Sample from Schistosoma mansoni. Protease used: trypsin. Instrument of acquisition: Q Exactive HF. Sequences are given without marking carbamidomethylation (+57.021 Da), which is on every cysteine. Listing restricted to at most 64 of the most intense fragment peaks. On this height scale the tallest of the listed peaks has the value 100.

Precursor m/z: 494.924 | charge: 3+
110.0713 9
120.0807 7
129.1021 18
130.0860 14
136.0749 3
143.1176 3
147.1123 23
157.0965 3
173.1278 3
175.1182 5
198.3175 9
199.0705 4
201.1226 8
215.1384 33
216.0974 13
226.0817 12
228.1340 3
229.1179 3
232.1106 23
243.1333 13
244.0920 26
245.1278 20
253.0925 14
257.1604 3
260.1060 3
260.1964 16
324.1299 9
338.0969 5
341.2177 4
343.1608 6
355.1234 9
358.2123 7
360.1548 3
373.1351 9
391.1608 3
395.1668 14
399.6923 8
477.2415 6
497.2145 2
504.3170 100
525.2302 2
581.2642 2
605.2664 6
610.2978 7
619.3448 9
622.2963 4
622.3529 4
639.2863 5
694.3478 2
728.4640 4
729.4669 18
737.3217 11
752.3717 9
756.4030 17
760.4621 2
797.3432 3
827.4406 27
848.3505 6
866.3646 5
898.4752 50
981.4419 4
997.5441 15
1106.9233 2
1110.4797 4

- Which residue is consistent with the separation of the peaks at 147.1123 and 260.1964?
  That is a gap of 113.0841, so it matches leucine or isoleucine (L/I) (residue mass 113.0841).

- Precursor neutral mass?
  The value is 1481.750 Da, the product of (m/z − 1.00728) and 3.

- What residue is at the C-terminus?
  Lysine, written K.

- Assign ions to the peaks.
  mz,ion
110.0713,imm. H
120.0807,imm. F
129.1021,y1-H2O
130.0860,y1-NH3
147.1123,y1
201.1226,EV-CO internal
215.1384,a2
216.0974,EN-CO internal
226.0817,EN-H2O internal
229.1179,EV internal
243.1333,b2
244.0920,EN internal
245.1278,PF internal
253.0925,HD internal
260.1964,y2
324.1299,AHD internal
343.1608,NEV internal
355.1234,ENE-H2O internal
358.2123,PFI internal
360.1548,DPF internal
373.1351,ENE internal
395.1668,AAHD internal
497.2145,HDPF internal
504.3170,y4
619.3448,y5
756.4030,y6
827.4406,y7
898.4752,y8
997.5441,y9

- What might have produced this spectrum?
  IENEVAAHDPFIK
How sure: 99%

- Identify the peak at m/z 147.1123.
  The ion y1 gives the peak at m/z 147.1123; it corresponds to the last residue (K), charge 1+.